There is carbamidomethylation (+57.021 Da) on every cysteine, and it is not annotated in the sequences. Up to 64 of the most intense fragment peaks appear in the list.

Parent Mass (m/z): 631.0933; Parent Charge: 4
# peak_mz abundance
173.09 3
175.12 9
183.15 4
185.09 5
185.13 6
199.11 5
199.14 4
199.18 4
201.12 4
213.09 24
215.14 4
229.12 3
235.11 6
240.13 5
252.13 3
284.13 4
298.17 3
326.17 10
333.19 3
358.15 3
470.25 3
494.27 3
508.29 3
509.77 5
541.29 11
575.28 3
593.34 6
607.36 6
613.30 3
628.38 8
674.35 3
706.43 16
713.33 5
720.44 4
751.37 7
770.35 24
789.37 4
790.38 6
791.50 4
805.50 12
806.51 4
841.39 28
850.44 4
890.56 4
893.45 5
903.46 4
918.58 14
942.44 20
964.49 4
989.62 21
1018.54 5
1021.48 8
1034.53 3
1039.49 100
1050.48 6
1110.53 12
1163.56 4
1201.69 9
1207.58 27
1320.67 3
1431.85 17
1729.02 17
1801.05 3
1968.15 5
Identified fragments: 175.12 -> y1 | 333.19 -> y3 | 470.25 -> y4 | 541.29 -> y5 | 713.33 -> y7 | 770.35 -> y8 | 841.39 -> y9 | 942.44 -> y10 | 1039.49 -> y11 | 1110.53 -> y12 | 1207.58 -> y13 | 1320.67 -> y14 | 199.14 -> b2 | 593.34 -> b6 | 706.43 -> b7 | 805.50 -> b8 | 918.58 -> b9 | 989.62 -> b10 | 1201.69 -> b12 | 1021.48 -> y11-H2O | 173.09 -> internal-TA | 185.09 -> internal-PD-CO | 185.13 -> internal-LA | 199.11 -> internal-PT | 201.12 -> internal-DL-CO | 213.09 -> internal-PD | 229.12 -> internal-DL | 326.17 -> internal-PDL | 494.27 -> internal-PDLPA
Candidate: VVSVAHLVLAPDLPAPTAGGDAHSAR
Estimated confidence: 0.99
Molecular formula: C111H181N33O34; Precursor mass error: -0.3 ppm; Share of listed intensity explained: 70%; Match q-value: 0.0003; Protein match: Bifunctional NMN adenylyltransferase/Nudix hydrolase (SRIMR7_10105, A0ABY3YYW3); Residues: 104-129; Protein's organism: Streptomyces rimosus; Measured neutral mass: 2520.344 Da; Residues the ladder does not order: S3-H6, P11-D12, G20-D21, S24-A25

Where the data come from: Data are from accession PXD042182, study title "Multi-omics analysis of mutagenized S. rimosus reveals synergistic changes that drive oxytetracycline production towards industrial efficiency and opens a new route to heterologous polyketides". The sample comes from Streptomyces rimosus subsp. rimosus. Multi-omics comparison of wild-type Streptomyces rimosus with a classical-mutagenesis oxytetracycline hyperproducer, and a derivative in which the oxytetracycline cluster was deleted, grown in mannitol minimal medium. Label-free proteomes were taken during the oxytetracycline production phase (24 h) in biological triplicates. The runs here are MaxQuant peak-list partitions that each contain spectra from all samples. Sample conditions: material: cells. The protease here was trypsin. MS used: Q Exactive HF. Multiply charged fragments may be listed at their singly charged m/z, since the data were charge-deconvoluted.